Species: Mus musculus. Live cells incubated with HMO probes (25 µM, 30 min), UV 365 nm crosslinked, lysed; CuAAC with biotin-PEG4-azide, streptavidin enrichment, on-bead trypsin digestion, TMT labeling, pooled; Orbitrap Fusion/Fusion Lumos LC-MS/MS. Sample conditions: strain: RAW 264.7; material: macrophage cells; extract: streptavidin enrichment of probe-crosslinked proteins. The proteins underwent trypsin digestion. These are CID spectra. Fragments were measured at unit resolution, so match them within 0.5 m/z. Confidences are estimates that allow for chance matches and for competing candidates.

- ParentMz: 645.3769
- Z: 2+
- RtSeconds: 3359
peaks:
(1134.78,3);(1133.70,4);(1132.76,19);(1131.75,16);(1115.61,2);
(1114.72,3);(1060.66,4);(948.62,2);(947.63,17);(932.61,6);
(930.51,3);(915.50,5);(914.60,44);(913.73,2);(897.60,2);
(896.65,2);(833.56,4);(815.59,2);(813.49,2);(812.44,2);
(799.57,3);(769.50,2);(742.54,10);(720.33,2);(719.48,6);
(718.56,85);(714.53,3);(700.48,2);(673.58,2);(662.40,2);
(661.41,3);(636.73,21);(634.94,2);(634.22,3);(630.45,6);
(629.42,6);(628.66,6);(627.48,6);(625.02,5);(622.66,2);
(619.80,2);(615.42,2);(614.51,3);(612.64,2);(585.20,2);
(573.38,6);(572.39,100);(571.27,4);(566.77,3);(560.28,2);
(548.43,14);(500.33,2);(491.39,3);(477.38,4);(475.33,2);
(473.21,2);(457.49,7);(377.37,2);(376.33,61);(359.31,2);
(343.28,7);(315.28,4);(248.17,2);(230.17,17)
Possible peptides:
1) [TMT6plex]-INDGIGDK[TMT6plex]: 0.99
Mods: a TMT 6/10/11-plex tag on the N-terminus and a TMT 6/10/11-plex tag on K8 | Calculated mass: 1288.7393 Da | Matched intensity: 73% | Bond coverage: 7 of 7 | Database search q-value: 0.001 | Protein: ATP-dependent translocase ABCB1 (Abcb1b, P06795) | Protein positions: 181-188 | Observed mass: 1288.739 Da | Order not fixed by the main ion series: none
Ions assigned: b3 (572.39); y5 (718.56); y1 (376.33); b7 (914.60); prec-H2O++ (636.73); y7 (947.63); y3 (548.43); b5 (742.54); b1 (343.28); b2 (457.49); b3 iso1 (573.38); b4 (629.42); y5 iso1 (719.48); b7 iso1 (915.50); y6 (833.56); a1 (315.28); a5 (714.53); y2 (491.39); y4 (661.41); y7-NH3 (930.51); b6 (799.57); y1 iso1 (377.37); y6-H2O (815.59); y5-H2O (700.48); y7 iso1 (948.62)